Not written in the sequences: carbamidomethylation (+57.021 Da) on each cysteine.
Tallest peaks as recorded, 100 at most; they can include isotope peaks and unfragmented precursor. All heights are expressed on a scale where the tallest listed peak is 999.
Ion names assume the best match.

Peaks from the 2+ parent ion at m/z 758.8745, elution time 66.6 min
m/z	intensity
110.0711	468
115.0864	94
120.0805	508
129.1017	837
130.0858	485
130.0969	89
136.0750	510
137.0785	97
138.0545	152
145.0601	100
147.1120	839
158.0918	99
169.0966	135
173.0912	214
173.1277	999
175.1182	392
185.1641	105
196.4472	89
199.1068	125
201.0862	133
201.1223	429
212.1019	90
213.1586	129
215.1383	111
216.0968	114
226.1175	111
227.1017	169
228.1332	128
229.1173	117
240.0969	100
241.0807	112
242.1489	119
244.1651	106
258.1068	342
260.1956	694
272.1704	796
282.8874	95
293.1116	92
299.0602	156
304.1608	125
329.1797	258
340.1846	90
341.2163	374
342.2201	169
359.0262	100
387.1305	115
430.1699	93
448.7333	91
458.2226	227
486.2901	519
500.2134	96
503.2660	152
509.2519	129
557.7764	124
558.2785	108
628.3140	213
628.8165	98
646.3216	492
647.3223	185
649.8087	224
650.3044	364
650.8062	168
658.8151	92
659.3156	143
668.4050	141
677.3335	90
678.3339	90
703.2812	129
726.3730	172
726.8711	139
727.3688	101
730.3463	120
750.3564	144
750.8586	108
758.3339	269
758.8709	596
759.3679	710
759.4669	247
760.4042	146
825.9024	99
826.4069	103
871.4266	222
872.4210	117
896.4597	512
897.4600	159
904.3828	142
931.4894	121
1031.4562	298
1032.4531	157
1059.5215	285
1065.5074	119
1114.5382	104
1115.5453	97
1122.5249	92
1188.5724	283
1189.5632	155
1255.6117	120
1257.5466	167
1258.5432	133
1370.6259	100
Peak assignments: 110.0711 (imm H) | 129.1017 (y(1)-H2O) | 130.0858 (y(1)-NH3) | 136.0750 (imm Y) | 137.0785 (imm Y isotope) | 147.1120 (y(1)) | 173.1277 (a(2)) | 199.1068 (int PE-CO) | 201.1223 (b(2)) | 227.1017 (int PE) | 240.0969 (int QE-H2O) | 242.1489 (int LQ) | 258.1068 (int QE) | 260.1956 (y(2)) | 293.1116 (int EY) | 329.1797 (b(3)) | 340.1846 (int PEL) | 387.1305 (int CPE) | 430.1699 (int EYH) | 448.7333 (y(7)++) | 458.2226 (b(4)) | 486.2901 (y(4)) | 500.2134 (int ICPE) | 628.3140 (y(5)-H2O) | 646.3216 (y(5)) | 647.3223 (y(5) isotope) | 649.8087 (y(10)-H2O++) | 650.3044 (y(10)-NH3++) | 650.8062 (y(10)-NH3++ isotope) | 658.8151 (y(10)++) | 659.3156 (y(10)++ isotope) | 750.3564 (precursor-NH3++) | 750.8586 (precursor-NH3++ isotope) | 758.8709 (precursor++) | 759.3679 (precursor++ isotope) | 871.4266 (b(7)) | 896.4597 (y(7)) | 897.4600 (y(7) isotope) | 1031.4562 (b(8)) | 1032.4531 (b(8) isotope) | 1059.5215 (y(8)) | 1188.5724 (y(9)) | 1257.5466 (b(10)) | 1258.5432 (b(10) isotope) | 1370.6259 (b(11))
Ranking:
  SLQEYHICPELK	99%
PTMs: only the fixed ones; Calculated mass: 1515.7392 Da; Mass error: -3.1 ppm; Share of listed intensity explained: 62%; Cleavages seen: 8 of 11; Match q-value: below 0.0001; Protein match: Phosphoglucomutase 1 (efcab7, A0A671W646); Residues: 235-246; Neutral mass: 1515.734 Da; Stretches of unproven order: S1-L2, H6-I7, P9-E10

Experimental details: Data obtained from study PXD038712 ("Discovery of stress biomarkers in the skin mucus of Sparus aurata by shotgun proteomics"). Taxonomy: Sparus aurata. Conditions of this sample: material: skin mucus; treatment: hypoxia. Proteins were subjected to digestion with trypsin. The spectra were recorded on Q Exactive.